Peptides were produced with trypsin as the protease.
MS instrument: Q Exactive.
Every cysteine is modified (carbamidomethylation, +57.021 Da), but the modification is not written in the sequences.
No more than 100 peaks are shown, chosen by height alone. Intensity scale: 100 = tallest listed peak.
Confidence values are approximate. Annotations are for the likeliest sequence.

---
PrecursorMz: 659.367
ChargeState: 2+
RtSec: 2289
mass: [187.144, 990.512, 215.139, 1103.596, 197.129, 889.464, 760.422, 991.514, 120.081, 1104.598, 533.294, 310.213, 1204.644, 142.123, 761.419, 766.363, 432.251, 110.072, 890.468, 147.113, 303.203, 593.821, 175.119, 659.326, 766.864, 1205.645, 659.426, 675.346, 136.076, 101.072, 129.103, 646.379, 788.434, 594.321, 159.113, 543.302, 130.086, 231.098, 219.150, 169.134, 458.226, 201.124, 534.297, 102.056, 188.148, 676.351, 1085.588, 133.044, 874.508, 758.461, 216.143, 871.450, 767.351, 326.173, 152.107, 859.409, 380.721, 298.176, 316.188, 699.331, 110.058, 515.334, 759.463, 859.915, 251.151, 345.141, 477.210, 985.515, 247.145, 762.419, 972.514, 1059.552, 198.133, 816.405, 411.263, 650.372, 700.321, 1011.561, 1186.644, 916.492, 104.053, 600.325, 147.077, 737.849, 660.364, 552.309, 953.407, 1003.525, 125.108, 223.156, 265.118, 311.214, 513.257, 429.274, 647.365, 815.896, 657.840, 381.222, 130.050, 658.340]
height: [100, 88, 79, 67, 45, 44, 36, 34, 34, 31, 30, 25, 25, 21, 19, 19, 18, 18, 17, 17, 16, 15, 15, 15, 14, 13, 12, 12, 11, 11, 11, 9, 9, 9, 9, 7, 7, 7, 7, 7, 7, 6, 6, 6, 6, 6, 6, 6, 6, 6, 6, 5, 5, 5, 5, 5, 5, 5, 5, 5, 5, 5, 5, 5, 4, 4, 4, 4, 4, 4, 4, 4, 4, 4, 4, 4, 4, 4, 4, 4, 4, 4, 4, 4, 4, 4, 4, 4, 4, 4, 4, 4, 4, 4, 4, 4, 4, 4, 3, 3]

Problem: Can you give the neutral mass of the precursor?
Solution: 1316.719 Da; that is (m/z − 1.00728) times 2.

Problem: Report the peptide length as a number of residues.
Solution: Number of residues: 12.

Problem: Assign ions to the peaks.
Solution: 102.06 E immonium, 129.10 y1-H2O, 130.09 y1-NH3, 147.11 y1, 187.14 a2, 188.15 a2 M+1, 197.13 b2-H2O, 198.13 b2-H2O M+1, 215.14 b2, 216.14 b2 M+1, 231.10 TE internal, 298.18 TLT-H2O internal, 303.20 y3, 310.21 b3-H2O, 311.21 b3-H2O M+1, 316.19 TLT internal, 345.14 TEN internal, 411.26 b4-H2O, 429.27 b4, 432.25 y4, 458.23 LTEN internal, 533.29 y5, 534.30 y5 M+1, 543.30 y10-H2O(2+), 593.82 y11-H2O(2+), 594.32 y11-H2O(2+) M+1, 646.38 y6, 760.42 y7, 761.42 y7 M+1, 762.42 y7 M+2, 871.45 y8-H2O, 889.46 y8, 890.47 y8 M+1, 990.51 y9, 991.51 y9 M+1, 1085.59 y10-H2O, 1103.60 y10, 1104.60 y10 M+1, 1186.64 y11-H2O, 1204.64 y11, 1205.65 y11 M+1

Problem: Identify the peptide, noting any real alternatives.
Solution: ITLTENITEGVK [0.99]